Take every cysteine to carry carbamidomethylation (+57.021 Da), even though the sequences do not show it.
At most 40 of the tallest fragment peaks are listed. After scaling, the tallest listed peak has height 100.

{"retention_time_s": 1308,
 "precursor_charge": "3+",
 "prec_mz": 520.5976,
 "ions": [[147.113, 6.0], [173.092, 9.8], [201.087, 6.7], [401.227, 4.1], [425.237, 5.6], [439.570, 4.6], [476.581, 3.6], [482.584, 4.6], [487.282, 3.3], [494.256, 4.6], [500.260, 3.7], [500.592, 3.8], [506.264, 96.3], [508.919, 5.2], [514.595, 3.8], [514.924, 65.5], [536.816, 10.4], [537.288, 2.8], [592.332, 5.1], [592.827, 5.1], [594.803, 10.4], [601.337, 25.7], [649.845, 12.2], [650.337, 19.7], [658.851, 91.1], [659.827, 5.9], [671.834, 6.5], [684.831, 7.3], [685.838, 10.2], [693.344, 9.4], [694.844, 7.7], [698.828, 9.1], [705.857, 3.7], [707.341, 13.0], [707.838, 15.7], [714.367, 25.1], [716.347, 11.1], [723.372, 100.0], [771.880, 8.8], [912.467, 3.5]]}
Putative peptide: (carb)-AEDEVQRERVSAK
Estimated probability: 85%
Mods: carbamylation on the N-terminus
Theoretical neutral mass: 1558.7699 Da
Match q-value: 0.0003
From protein: Heat shock 70 kDa protein 1A (HSPA1A, P0DMV8)
Location: 527-539
Taxon: Homo sapiens
Order taken from the database: Q6-A12
Fragment ions: 147.113 y1 | 487.282 y8²⁺ | 536.816 y9²⁺ | 601.337 y10²⁺ | 401.227 y10³⁺ | 658.851 y11²⁺ | 439.570 y11³⁺ | 723.372 y12²⁺ | 482.584 y12³⁺ | 707.341 b12²⁺ | 592.332 y10-H2O²⁺ | 592.827 y10-NH3²⁺ | 649.845 y11-H2O²⁺ | 650.337 y11-NH3²⁺ | 714.367 y12-H2O²⁺ | 698.828 b12-NH3²⁺ | 514.595 precursor-H2O³⁺ | 514.924 precursor-NH3³⁺ | 707.838 b12²⁺ iso1

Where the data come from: The study covers Homo sapiens and Mus musculus. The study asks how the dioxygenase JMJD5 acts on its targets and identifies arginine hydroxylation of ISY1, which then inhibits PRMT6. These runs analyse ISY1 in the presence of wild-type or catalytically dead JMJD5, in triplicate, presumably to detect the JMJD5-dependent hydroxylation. Sample conditions: genotype: JMJD5 wild type. Proteins were cut into peptides with trypsin. For these measurements the instrument was Orbitrap Fusion Lumos and fragmentation was done by HCD.